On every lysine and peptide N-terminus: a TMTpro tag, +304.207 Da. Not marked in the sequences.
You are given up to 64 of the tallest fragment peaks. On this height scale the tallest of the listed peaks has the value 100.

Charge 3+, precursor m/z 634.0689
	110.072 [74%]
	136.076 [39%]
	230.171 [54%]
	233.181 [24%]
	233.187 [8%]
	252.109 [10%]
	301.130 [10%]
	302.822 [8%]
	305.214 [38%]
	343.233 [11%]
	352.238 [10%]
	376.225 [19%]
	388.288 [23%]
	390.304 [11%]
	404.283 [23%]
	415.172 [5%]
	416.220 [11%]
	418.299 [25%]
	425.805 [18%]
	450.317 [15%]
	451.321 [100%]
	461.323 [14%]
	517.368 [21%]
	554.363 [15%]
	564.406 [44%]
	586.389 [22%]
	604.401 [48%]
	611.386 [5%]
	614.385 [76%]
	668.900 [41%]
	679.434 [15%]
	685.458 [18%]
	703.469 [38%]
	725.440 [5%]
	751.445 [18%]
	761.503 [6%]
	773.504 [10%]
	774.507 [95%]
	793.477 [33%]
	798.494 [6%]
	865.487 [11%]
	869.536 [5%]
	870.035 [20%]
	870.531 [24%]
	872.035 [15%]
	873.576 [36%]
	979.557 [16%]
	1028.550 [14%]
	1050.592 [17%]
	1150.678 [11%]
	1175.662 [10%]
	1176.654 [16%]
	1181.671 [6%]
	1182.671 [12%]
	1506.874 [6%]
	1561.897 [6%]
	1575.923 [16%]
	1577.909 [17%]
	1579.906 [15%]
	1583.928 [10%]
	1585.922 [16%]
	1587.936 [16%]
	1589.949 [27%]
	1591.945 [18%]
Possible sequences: {"LKAWNDIK": "99%"}
Modified residues: only the fixed ones; Mass error: +4.5 ppm; Matched intensity: 28%; Bond coverage: 7 of 7; From protein: Large ribosomal subunit protein uL4 (Rpl4, Q9D8E6); Measured neutral mass: 1899.185 Da
Assignments: 451.321 y_1; 564.406 y_2; 668.900 b_6++; 305.214 cleaved tag; 793.477 y_4; 418.299 b_1; 425.805 b_2++; 1050.592 y_6; 979.557 y_5; 679.434 y_3; 554.363 b_4++; 461.323 b_3++; 390.304 a_1; 725.440 b_7++; 611.386 b_5++
Likely interfering peptide: VLSVAVYNHYK/3 at m/z 634.38, with 517.368 b_2; 604.401 b_3; 614.385 y_2; 703.469 b_4; 751.445 y_3; 774.507 b_5; 865.487 y_4; 873.576 b_6; 1028.550 y_5; 1150.678 b_8

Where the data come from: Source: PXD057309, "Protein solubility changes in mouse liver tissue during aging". Sample origin: Mus musculus. Recorded for this sample: run type: fraction series; material: liver; fraction: 15. Digestion enzyme: trypsin. Setup: Orbitrap Exploris 480, HCD.